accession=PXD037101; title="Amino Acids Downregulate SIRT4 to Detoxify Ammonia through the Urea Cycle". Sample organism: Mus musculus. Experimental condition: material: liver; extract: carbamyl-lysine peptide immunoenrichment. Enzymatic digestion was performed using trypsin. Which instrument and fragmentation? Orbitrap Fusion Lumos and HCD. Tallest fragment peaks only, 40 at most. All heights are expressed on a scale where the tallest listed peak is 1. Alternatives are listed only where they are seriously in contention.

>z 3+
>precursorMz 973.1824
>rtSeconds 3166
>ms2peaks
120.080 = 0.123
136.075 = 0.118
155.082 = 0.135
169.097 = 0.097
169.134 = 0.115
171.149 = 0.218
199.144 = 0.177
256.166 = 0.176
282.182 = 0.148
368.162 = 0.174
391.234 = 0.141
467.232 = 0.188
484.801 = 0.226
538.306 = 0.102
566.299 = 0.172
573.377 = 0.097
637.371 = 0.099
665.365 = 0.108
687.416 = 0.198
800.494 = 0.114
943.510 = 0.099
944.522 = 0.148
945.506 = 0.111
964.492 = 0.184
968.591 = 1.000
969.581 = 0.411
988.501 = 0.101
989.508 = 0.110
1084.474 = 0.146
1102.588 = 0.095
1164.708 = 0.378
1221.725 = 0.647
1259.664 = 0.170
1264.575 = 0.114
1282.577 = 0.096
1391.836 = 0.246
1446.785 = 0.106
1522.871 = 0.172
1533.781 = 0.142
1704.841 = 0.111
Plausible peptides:
#1 VVGYFVSGC[Carbamidomethyl]DPTIMGIGPVPAINGALK[Carbamidomethyl]K | fair
Peaks accounted for:
mz,ion
120.080,immonium F
136.075,immonium Y
155.082,internal GP
169.097,internal PA
171.149,a2
199.144,b2
256.166,b3
282.182,internal PAI
368.162,internal GYF
467.232,internal VGYF
484.801,y9++
538.306,a5
566.299,b5
573.377,y5
637.371,a6
665.365,b6
687.416,y6
800.494,y7
968.591,y9
1084.474,b10
1164.708,y11
1221.725,y12
1264.575,b12-H2O
1282.577,b12
1391.836,y14
1522.871,y15